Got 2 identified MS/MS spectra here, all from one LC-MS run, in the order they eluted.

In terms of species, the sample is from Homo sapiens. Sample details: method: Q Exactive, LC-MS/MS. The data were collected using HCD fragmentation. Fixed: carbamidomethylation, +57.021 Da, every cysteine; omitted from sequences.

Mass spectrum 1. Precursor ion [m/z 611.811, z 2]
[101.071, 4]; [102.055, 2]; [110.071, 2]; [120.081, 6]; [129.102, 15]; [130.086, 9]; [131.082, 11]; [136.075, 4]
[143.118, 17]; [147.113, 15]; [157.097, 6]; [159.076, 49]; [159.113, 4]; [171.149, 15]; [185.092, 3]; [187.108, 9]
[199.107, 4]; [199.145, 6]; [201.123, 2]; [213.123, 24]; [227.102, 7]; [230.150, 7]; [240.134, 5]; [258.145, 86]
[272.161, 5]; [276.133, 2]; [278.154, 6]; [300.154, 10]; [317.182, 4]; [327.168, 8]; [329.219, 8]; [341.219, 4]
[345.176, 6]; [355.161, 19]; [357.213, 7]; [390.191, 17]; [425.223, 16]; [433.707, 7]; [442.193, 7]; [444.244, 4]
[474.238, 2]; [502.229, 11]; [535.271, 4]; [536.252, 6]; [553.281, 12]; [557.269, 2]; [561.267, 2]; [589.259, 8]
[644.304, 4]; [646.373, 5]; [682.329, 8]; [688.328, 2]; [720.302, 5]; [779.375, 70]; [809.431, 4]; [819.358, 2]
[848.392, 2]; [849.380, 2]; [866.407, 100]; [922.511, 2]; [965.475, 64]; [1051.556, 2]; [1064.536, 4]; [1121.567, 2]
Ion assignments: 147.113: y1 +K, 278.154: y2 +M, 425.223: y3 +F, 553.281: y4 +Q, 682.329: y5 +E, 779.375: y6 +P, 390.191: y6^2, 866.407: y7 +S, 433.707: y7^2, 965.475: y8 +V, 1064.536: y9 +V, 1121.567: y10 +G, 159.076: b2 +TG, 258.145: b3 +V, 357.213: b4 +V, 444.244: b5 +S, 129.102: y1-H2O, 130.086: y1-NH3, 535.271: y4-H2O, 536.252: y4-NH3, 848.392: y7-H2O, 849.380: y7-NH3, 474.238: y8-H2O^2, 240.134: b3-H2O, 131.082: a2, 230.150: a3, 329.219: a4, 157.097: internal-GV, 159.113: internal-VS-CO, 171.149: internal-VV-CO, 185.092: internal-SP, 187.108: internal-VS, 199.107: internal-PE-CO, 199.145: internal-VV, 227.102: internal-PE, 276.133: internal-QF, 355.161: internal-PEQ, 442.193: internal-SPEQ, 502.229: internal-PEQF, 101.071: immonium Q, 102.055: immonium E, 120.081: immonium F
Possible identities:
* TGVVSPEQFMK (99%)
Modifications: none

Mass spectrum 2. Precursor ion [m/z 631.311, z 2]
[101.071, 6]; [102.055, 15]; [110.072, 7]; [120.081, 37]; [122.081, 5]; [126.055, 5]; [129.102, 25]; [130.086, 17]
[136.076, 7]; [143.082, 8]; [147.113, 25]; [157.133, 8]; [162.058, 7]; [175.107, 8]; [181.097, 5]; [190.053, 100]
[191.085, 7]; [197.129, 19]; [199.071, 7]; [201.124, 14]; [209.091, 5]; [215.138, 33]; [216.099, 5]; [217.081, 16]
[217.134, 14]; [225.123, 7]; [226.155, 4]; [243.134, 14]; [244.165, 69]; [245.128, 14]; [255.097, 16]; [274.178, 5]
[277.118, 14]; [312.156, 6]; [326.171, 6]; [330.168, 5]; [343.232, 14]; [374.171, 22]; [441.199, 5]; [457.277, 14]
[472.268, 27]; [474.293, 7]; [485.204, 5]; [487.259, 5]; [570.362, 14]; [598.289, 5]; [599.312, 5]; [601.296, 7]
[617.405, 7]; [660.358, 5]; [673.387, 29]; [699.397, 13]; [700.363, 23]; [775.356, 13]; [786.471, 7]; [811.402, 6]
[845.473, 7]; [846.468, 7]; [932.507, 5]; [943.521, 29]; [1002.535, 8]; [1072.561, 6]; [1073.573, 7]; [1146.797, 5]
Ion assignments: 147.113: y1 +K, 244.165: y2 +P, 343.232: y3 +V, 457.277: y4 +N, 570.362: y5 +I, 699.397: y6 +E, 846.468: y7 +F, 943.521: y8 +P, 472.268: y8^2, 1072.561: y9 +E, 190.053: b1 +[+42.0106]-M[+15.9949], 129.102: y1-H2O, 130.086: y1-NH3, 226.155: y2-H2O, 255.097: b2-CH4SO, 162.058: a1, 599.312: precursor-CH4SO^2, 197.129: internal-VP, 215.138: internal-EI-CO, 217.134: internal-PF-CO, 225.123: internal-EI-H2O, 243.134: internal-EI, 245.128: internal-PF, 277.118: internal-FE, 374.171: internal-EPF, 601.296: internal-PFEIN, 700.363: internal-PFEINV, 102.055: immonium E, 120.081: immonium F, 1073.573: y9 iso1
Possible identities:
* [+42.0106]-M[+15.9949]EPFEINVPK (99%)
Modifications: acetylation on the N-terminus and oxidation on M1